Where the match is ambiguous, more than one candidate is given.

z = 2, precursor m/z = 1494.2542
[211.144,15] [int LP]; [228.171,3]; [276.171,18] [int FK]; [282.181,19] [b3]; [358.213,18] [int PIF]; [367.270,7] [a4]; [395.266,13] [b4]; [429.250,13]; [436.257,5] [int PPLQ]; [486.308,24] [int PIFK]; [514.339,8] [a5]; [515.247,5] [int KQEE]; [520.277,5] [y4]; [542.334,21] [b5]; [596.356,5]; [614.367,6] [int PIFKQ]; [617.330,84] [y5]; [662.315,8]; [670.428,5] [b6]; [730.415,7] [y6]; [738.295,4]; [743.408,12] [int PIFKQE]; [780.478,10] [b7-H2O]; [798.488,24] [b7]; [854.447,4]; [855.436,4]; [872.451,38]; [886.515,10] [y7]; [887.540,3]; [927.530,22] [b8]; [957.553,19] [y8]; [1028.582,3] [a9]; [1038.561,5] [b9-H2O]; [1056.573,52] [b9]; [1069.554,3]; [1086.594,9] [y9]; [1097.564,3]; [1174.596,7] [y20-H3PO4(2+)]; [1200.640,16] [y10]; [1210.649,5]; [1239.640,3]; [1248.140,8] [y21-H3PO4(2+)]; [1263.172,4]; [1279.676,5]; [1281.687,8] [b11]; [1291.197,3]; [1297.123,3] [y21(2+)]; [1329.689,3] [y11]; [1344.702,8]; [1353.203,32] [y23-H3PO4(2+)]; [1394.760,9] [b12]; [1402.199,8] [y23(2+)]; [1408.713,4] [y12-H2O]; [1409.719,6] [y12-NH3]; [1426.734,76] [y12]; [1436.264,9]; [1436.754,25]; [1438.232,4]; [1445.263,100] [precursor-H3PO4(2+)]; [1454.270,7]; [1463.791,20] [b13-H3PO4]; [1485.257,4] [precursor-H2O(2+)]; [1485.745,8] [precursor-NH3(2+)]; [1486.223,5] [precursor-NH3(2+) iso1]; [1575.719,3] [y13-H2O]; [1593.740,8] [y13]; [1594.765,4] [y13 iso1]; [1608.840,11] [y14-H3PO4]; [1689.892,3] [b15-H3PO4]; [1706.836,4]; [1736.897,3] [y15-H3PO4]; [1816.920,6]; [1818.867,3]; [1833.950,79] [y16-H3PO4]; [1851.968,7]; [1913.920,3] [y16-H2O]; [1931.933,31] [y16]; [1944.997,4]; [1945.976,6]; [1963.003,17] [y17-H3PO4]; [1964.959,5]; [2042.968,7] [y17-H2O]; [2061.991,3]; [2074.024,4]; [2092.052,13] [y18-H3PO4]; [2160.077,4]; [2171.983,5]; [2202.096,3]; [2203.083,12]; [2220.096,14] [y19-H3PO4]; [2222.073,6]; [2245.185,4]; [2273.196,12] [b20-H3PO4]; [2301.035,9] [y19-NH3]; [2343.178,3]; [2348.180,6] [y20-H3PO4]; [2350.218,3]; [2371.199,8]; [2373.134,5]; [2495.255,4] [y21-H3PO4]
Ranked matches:
1) ALPIFKQEEPQLS(+79.97)PENEARLPPLQY (prob. 0.99)
Modified residues: phosphorylation on S13 | Molecular formula: C133H208N33O43P | Calculated monoisotopic mass: 2986.4841 Da | Bonds covered: 19 of 24 | Precursor neutral mass: 2986.494 Da | Residues the ladder does not order: A1-L2, P10-Q11, P22-Y25

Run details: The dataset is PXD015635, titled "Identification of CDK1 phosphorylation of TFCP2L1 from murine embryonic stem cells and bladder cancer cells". Organisms in this study: Homo sapiens and Mus musculus.